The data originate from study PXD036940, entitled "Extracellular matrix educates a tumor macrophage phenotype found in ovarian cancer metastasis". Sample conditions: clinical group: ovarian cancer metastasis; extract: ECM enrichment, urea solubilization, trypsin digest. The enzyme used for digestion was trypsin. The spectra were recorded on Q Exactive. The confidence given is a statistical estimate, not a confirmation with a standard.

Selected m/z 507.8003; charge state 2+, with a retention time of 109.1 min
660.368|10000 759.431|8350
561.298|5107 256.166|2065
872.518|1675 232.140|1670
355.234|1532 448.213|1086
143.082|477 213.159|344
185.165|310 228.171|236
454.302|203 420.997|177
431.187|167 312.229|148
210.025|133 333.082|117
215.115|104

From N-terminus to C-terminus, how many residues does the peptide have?
9 amino acid residues.

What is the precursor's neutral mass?
(m/z − 1.00728) × 2 = 1013.586 Da.

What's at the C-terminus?
Arginine, symbol R.

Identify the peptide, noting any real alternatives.
[+43.0058]-VIVVITDGR
Confidence: fairly confident

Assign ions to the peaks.
143.082 b1
185.165 internal-IV-CO
213.159 internal-IV
215.115 y2-NH3
228.171 a2
232.140 y2
256.166 b2
312.229 internal-IVV
355.234 b3
431.187 y4-NH3
448.213 y4
454.302 b4
561.298 y5
660.368 y6
759.431 y7
872.518 y8

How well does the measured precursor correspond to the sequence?
A theoretical m/z of 507.8007 puts the error at -0.9 ppm.

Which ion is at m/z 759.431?
The peak at m/z 759.431 is assigned to y7, which represents the last 7 residues (VVITDGR), charge 1+.